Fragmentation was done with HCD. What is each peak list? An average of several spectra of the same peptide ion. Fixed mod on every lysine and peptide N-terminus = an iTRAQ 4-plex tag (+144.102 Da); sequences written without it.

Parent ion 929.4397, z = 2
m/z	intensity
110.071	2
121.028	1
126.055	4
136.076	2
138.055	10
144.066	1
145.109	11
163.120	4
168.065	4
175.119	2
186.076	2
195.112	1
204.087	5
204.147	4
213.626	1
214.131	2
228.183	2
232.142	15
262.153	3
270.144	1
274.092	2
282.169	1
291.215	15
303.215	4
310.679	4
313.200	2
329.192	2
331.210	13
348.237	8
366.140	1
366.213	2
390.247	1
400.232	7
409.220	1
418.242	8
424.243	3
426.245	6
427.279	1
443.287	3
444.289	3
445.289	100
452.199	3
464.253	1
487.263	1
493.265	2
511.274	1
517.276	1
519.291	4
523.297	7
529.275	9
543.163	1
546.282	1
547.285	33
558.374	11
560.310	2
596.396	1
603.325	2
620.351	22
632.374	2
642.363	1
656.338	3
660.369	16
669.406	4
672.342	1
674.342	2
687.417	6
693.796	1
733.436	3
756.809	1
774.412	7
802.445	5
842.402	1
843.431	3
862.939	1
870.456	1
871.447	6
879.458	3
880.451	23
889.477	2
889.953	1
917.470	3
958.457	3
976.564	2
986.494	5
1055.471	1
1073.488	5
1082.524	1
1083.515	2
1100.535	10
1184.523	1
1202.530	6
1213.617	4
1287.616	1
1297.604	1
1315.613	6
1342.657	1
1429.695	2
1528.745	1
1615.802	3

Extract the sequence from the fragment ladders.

With m/z 929.4397 and charge 2+, the precursor has a neutral mass of 1856.865 Da.

y series, reading in from the C-terminus, initial value water plus a proton (19.018):
y1 291.215: +272.197 = K(+144.10)
y2 348.237: +57.022 = G
y3 445.289: +97.052 = P
y4 558.374: +113.085 = L/I
y5 687.417: +129.043 = E
y6 802.445: +115.028 = D
y7 917.470: +115.025 = D
How far from the last y ion to MH+? 940.40 = a stretch that the mass alone does not identify

Reading the b ions from the N-terminus, with a proton (1.007) as the start:
b1 232.142: +231.135 = S with the terminal +144.10
b2 331.210: +99.068 = V
b3 418.242: +87.032 = S
b4 547.285: +129.043 = E
b5 660.369: +113.084 = L/I
b6 774.412: +114.043 = N

Between the cleavages of b 774.412 and y 917.470, by the precursor mass: 167.00 = S(+79.97)

For the matched peptide, SVSEINS(ph)DDELPGK, the calculated mass is 1856.865 Da. Caveat: nothing in these steps tells L from I.

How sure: 0.99
Identified fragments: 145.11: intact tag; 204.15: a1; 232.14: b1; 291.22: y1; 303.22: a2; 313.20: b2-H2O; 331.21: b2; 348.24: y2; 390.25: a3; 400.23: b3-H2O; 418.24: b3; 427.28: y3-H2O; 445.29: y3; 519.29: a4; 529.28: b4-H2O; 547.29: b4; 558.37: y4; 632.37: a5; 642.36: b5-H2O; 660.37: b5; 669.41: y5-H2O; 687.42: y5; 774.41: b6; 802.45: y6; 843.43: b7-H3PO4; 880.45: precursor-H3PO4++; 917.47: y7; 958.46: b8-H3PO4; 986.49: y8-H3PO4; 1073.49: b9-H3PO4; 1100.54: y9-H3PO4; 1202.53: b10-H3PO4; 1213.62: y10-H3PO4; 1315.61: b11-H3PO4; 1342.66: y11-H3PO4; 1429.70: y12-H3PO4